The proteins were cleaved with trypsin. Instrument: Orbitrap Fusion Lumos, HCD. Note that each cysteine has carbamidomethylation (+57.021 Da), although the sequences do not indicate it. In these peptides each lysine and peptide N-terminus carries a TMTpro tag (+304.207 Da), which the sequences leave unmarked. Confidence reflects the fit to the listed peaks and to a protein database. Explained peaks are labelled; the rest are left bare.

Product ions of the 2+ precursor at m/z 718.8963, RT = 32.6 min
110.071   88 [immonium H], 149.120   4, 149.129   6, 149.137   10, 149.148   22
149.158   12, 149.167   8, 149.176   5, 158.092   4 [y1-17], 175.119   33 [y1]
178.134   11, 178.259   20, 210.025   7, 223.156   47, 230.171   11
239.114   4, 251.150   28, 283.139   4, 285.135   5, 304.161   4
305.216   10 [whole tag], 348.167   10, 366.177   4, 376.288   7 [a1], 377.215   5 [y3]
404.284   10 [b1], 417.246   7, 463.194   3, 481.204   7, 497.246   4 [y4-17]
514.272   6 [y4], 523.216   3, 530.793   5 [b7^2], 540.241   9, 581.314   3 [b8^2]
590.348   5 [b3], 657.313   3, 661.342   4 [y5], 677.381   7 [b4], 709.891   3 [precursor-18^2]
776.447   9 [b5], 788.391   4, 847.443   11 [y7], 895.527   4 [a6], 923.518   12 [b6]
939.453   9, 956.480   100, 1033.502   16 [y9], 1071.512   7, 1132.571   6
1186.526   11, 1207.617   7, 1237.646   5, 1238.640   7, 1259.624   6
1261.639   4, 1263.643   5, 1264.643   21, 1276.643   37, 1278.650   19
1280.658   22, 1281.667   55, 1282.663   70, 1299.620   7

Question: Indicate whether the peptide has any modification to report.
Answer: Modifications to report: none.

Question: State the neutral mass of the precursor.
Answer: From (m/z − 1.00728) × 2 we get 1435.778 Da.

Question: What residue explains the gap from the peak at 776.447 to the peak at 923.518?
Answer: A gap of 147.071 fits phenylalanine (F), residue mass 147.068.

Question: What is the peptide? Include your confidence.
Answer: VGESVFHTTR
How sure: 0.99